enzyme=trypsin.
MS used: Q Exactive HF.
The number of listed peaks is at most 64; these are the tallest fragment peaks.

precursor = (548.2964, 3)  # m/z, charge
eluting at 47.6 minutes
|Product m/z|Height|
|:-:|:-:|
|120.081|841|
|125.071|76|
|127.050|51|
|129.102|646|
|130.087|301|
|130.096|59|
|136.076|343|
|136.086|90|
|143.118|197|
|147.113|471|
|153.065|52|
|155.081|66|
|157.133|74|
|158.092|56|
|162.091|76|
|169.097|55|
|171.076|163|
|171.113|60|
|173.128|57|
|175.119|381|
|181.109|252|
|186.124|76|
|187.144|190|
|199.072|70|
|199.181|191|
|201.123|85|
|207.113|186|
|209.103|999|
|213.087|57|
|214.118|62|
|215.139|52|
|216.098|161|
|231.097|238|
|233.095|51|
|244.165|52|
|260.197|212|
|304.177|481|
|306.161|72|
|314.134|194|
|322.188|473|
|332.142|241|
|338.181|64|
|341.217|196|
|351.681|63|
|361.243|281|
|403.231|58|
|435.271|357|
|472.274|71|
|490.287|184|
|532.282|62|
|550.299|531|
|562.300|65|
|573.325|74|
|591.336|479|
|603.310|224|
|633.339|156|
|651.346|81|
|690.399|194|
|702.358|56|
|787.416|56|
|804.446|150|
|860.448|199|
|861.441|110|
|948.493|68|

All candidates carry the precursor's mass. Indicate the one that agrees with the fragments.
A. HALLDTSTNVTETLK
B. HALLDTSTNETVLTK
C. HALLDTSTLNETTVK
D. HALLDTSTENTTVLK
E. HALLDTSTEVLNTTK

Answer: A, HALLDTSTNVTETLK.

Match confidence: probable
What each peak is:
m/z 147.113: y1
m/z 260.197: y2
m/z 361.243: y3
m/z 490.287: y4
m/z 591.336: y5
m/z 690.399: y6
m/z 804.446: y7
m/z 209.103: b2
m/z 322.188: b3
m/z 435.271: b4
m/z 550.299: b5
m/z 651.346: b6
m/z 129.102: y1-18
m/z 130.087: y1-17
m/z 472.274: y4-18
m/z 573.325: y5-18
m/z 787.416: y7-17
m/z 304.177: b3-18
m/z 633.339: b6-18
m/z 181.109: a2
m/z 173.128: int. VT-28
m/z 186.124: int. NV-28
m/z 187.144: int. TL-28
m/z 201.123: int. VT
m/z 213.087: int. TE-18
m/z 214.118: int. NV
m/z 215.139: int. TL
m/z 216.098: int. TN
m/z 231.097: int. TE